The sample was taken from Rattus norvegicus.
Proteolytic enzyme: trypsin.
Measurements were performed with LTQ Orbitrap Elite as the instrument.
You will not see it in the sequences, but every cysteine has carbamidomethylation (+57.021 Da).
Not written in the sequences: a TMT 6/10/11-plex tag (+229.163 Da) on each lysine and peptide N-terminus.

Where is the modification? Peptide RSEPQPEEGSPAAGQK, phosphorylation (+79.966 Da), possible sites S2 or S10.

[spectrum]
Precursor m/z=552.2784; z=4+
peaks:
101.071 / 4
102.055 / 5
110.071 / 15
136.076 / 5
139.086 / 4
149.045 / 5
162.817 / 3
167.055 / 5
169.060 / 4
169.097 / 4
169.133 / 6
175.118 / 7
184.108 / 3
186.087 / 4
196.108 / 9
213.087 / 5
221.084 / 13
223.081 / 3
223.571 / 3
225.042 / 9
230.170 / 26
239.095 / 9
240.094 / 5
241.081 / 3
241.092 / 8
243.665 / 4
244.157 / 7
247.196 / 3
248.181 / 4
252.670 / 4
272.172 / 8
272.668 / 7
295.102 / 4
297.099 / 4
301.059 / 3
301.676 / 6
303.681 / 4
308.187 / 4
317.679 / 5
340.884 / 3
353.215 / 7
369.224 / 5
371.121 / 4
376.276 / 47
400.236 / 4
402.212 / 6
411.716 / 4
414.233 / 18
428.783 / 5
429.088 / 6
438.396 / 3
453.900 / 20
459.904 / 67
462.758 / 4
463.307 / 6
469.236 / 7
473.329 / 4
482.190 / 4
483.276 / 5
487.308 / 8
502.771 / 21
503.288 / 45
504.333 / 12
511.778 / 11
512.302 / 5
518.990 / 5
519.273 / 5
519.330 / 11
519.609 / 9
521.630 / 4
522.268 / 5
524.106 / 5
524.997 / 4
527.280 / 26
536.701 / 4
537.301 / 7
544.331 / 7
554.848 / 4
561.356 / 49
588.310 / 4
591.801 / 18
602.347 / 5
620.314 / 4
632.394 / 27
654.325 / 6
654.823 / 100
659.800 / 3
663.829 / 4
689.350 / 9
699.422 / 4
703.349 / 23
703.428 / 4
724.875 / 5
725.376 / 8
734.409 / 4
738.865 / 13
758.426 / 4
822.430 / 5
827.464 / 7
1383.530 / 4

Supporting ion data: b5^2 at 414.233, b7^2 at 527.280 and b8^2 at 591.801. Fit: S10, not S2. The modification is assigned to S10: RSEPQPEEGS(ph)PAAGQK.

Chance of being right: 0.99
Labelled peaks: 101.071 [imm. Q] | 102.055 [imm. E] | 169.097 [int(PA)] | 186.087 [int(GQ)] | 230.170 [cleaved tag] | 244.157 [y2-NH3^2] | 252.670 [y2^2] | 272.668 [y3-NH3^2] | 301.676 [b3^2] | 308.187 [y4-NH3^2] | 376.276 [y1] | 414.233 [b5^2] | 462.758 [b6^2] | 487.308 [y2-NH3] | 504.333 [y2] | 527.280 [b7^2] | 544.331 [y3-NH3] | 561.356 [y3] | 591.801 [b8^2] | 602.347 [b3] | 620.314 [b9^2] | 632.394 [y4] | 654.823 [b10-H3PO4^2] | 703.349 [b11-H3PO4^2] | 703.428 [y5] | 738.865 [b12-H3PO4^2] | 827.464 [b5]